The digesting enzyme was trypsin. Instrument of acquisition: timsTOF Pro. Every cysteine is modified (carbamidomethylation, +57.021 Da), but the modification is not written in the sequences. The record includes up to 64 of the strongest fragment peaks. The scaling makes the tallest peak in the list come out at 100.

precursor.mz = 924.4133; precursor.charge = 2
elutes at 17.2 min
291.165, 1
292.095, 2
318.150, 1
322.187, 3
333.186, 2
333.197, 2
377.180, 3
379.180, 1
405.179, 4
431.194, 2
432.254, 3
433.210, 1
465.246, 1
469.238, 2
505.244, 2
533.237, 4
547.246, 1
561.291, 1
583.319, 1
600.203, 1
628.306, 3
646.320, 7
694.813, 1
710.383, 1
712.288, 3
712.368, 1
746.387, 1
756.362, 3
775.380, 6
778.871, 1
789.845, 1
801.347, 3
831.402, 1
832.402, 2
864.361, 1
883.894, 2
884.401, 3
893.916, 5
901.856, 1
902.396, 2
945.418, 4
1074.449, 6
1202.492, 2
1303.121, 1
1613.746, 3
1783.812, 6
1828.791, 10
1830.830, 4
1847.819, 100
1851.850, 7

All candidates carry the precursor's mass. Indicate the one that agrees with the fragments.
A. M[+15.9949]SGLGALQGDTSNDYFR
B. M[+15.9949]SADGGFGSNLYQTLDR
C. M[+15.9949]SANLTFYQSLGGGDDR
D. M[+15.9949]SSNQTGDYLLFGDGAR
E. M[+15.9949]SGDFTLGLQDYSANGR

M[+15.9949]SGLGALQGDTSNDYFR, choice A. b and y ions matched to peaks: 12 for A, 1 for B, 3 for C, 1 for D and 3 for E.

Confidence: 99%
Marked peaks: 292.095 [b3], 322.187 [y2], 405.179 [b4], 469.238 [b6-CH4SO], 505.244 [a6], 533.237 [b6], 628.306 [b7-H2O], 646.320 [b7], 710.383 [b8-CH4SO], 756.362 [b8-H2O], 778.871 [y14++], 801.347 [y6], 831.402 [b9], 884.401 [y7-H2O], 902.396 [y7], 1074.449 [y9], 1202.492 [y10], 1613.746 [y15], 1847.819 [parent]